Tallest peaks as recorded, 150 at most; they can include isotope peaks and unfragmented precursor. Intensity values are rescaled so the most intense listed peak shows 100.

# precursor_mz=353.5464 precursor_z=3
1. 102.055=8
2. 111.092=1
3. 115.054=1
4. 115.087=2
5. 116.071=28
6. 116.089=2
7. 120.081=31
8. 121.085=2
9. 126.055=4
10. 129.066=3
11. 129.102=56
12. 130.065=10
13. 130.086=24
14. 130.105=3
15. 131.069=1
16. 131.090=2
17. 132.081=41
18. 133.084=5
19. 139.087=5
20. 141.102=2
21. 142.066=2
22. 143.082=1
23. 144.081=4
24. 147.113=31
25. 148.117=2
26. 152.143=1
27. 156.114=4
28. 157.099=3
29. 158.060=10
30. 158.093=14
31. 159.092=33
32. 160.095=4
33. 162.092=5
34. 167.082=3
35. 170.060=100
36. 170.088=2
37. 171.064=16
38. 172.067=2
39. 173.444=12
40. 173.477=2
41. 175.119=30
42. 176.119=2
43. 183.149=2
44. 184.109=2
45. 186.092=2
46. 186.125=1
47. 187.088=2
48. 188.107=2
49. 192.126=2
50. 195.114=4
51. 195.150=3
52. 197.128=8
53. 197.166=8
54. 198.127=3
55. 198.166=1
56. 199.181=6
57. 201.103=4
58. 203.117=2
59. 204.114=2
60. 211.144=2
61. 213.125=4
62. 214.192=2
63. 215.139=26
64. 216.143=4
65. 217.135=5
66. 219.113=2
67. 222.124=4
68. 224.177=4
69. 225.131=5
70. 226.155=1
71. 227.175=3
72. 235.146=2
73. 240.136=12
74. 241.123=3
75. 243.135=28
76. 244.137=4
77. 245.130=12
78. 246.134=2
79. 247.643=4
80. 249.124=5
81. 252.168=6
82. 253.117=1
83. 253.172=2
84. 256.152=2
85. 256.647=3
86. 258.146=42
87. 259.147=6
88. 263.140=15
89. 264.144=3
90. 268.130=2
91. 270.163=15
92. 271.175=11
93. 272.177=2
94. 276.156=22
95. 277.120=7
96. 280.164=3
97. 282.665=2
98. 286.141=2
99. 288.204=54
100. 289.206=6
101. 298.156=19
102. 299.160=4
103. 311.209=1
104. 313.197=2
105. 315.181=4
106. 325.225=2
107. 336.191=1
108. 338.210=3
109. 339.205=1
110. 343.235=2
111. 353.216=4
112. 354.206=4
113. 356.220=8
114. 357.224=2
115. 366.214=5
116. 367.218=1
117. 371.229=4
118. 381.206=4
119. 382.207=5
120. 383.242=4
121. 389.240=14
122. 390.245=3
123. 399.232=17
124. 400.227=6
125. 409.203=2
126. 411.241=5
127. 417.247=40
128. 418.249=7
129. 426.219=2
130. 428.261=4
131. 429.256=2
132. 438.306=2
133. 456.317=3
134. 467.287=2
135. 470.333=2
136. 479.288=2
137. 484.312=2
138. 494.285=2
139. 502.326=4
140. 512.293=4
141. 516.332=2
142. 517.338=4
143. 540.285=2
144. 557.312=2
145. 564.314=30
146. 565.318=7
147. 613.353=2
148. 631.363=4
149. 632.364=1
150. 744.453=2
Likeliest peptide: WKIEIIEK, almost certain, 99%
Mods: none; Elemental formula: C51H83N11O13; Precursor mass error: +0.2 ppm; Source protein: Peptide chain release factor 1 (prfA, Q8R5W0); Residues: 151-158; Stretches of unproven order: W1-K2
Fragment ions:
129.10 → y1-H2O
258.15 → y2-H2O
159.09 → immonium W
147.11 → y1
130.09 → y1-NH3
276.16 → y2
298.16 → b2-NH3
389.24 → y3
158.09 → b2++
102.06 → immonium E
356.22 → internal IEI
259.15 → y2-H2O iso1
411.24 → b3-NH3
631.36 → y5
299.16 → b2-NH3 iso1
428.26 → b3
315.18 → b2
160.10 → immonium W iso1
371.23 → y3-H2O
383.24 → b6-H2O++
502.33 → y4
338.21 → internal IEI-H2O
130.11 → y1-H2O iso1
390.25 → y3 iso1
540.29 → b4-NH3
744.45 → y6
484.31 → y4-H2O
613.35 → y5-H2O
357.22 → internal IEI iso1
148.12 → y1 iso1
557.31 → b4
131.09 → y1-NH3 iso1
632.36 → y5 iso1

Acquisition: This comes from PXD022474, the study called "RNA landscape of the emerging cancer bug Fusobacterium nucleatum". Derived from Fusobacterium nucleatum subsp. nucleatum ATCC 23726. Experimental condition: strain: ATCC 23726. The protein sample was treated with trypsin for digestion. The fragmentation method was HCD, and the measurements were made on Orbitrap Fusion.